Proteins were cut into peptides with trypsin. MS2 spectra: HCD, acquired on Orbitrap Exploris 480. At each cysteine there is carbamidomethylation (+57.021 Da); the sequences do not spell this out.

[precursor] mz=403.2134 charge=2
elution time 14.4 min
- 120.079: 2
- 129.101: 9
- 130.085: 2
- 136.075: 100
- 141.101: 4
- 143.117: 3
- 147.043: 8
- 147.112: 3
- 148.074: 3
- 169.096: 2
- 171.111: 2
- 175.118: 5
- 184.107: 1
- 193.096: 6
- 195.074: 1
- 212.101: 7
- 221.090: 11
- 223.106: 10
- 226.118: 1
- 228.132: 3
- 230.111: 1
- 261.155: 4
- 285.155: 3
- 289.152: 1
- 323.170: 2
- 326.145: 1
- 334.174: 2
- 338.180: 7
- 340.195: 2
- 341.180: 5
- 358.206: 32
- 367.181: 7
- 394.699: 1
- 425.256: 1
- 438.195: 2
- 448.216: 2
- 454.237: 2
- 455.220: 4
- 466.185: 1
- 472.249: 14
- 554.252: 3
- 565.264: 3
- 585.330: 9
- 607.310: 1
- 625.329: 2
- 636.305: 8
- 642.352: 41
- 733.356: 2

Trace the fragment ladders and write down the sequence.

Precursor m/z 403.2134, charge 2+, neutral mass 804.412 Da.

y series read C-terminus first; origin at water plus a proton (19.018):
y1 147.112: +128.094 = K
y2 261.155: +114.043 = N
y3 358.206: +97.051 = P
y4 472.249: +114.043 = N
y5 585.330: +113.081 = L/I
y6 642.352: +57.022 = G
Going from the last y ion to the whole peptide (MH+): 163.07 = Y

With a proton (1.007) as the starting point, the b ladder from the N-terminus reads:
b2 221.090: +220.083 = possibly G + Y
b3 334.174: +113.084 = L/I
b4 448.216: +114.042 = N
Going from the last b ion to the whole peptide (MH+ minus water): 339.19 = a gap that this step does not resolve

Matched to YGINPNK, 804.413 Da calc. These steps cannot tell L from I.

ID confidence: very high, 99%
Interpreted peaks:
129.10: y1-H2O
130.09: y1-NH3
136.08: imm(Y)
143.12: int. GI-CO
147.11: y1
171.11: int. GI
184.11: int. NP-CO
193.10: a2
212.10: int. NP
221.09: b2
228.13: int. IN
261.16: y2
285.16: int. GIN
326.15: int. NPN
334.17: b3
340.20: y3-H2O
341.18: y3-NH3
358.21: y3
394.70: p-NH3++
448.22: b4
454.24: y4-H2O
455.22: y4-NH3
472.25: y4
585.33: y5
625.33: y6-NH3
642.35: y6